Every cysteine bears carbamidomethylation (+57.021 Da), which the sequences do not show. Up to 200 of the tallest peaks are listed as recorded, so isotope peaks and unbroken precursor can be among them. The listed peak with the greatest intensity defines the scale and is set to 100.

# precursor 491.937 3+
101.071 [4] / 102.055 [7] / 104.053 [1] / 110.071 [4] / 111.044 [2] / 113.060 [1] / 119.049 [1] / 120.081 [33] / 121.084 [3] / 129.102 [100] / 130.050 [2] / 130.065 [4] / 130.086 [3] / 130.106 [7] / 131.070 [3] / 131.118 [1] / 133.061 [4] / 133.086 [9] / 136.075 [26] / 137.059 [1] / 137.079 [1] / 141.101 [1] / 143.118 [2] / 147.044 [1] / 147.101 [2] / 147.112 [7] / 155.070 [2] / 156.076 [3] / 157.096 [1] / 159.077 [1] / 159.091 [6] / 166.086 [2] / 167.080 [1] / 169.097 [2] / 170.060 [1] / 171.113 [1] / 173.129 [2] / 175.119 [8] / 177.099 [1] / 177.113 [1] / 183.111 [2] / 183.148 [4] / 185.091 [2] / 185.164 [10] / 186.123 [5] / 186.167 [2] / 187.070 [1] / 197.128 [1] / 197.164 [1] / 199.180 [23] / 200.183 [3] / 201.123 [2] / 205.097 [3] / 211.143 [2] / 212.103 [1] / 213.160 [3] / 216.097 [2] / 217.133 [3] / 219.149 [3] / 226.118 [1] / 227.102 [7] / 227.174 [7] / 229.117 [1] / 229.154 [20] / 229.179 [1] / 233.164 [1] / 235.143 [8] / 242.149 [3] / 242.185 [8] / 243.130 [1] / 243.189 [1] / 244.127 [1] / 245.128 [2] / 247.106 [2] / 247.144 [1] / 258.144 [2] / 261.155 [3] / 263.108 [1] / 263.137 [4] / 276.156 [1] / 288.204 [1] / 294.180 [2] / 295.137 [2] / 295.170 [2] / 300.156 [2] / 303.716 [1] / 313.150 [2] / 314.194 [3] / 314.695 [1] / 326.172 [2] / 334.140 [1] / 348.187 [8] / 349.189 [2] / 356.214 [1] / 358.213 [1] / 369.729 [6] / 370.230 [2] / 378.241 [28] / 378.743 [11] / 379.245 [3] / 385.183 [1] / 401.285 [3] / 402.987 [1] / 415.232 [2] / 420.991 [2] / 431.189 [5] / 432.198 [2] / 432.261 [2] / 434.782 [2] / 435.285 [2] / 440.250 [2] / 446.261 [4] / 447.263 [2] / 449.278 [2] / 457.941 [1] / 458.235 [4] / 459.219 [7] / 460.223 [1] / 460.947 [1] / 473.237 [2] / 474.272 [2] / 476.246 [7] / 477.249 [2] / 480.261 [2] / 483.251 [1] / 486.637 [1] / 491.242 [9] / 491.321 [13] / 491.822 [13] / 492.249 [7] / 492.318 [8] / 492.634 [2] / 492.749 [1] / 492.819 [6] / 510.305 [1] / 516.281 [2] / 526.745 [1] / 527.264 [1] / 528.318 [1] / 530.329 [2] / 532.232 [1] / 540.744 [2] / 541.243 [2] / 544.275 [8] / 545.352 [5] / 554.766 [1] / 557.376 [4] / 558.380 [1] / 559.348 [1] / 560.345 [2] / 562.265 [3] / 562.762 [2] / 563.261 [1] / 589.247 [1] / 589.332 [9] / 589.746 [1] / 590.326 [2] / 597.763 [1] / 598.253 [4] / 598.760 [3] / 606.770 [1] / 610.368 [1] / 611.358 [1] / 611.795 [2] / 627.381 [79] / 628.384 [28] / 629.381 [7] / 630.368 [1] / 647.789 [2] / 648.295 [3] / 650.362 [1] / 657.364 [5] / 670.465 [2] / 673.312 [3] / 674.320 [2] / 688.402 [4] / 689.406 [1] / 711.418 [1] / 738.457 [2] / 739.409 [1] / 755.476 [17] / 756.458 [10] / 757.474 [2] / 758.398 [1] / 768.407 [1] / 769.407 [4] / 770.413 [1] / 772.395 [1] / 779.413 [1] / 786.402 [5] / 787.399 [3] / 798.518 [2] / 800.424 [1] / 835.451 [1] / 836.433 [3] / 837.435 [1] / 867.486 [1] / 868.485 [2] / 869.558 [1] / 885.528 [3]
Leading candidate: LPFGEIEVLQSNK - 99%
Modified residues: none | Molecular formula: C67H108N16O21 | Bonds covered: 11 of 12 | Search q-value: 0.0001
Marked peaks:
129.102,y1-H2O
120.081,Imm-F
589.332,y5
348.187,y3
544.275,b5
102.055,Imm-E
476.246,y4
147.112,y1
459.219,y4-NH3
786.402,b7
657.364,b6
101.071,Imm-Q
688.402,y6
183.148,a2
458.235,y4-H2O
787.399,b7 isotope
130.086,y1-NH3
121.084,Imm-F isotope
261.155,y2
211.143,b2
166.086,y3-NH3²⁺
516.281,a5
477.249,y4 isotope
349.189,y3 isotope
415.232,b4
295.170,y5²⁺
460.223,y4-NH3 isotope
358.213,b3
689.406,y6 isotope
244.127,y2-NH3

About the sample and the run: In terms of species, the sample is from Arabidopsis thaliana. The sample: material: anthers; time: flower stage 12-15; genotype: QQS overexpression (35S:QQS-GFP); extract: anti-GFP immunoprecipitation. Proteins were subjected to digestion with trypsin. The peptide ions were fragmented by HCD; the mass spectrometer was LTQ.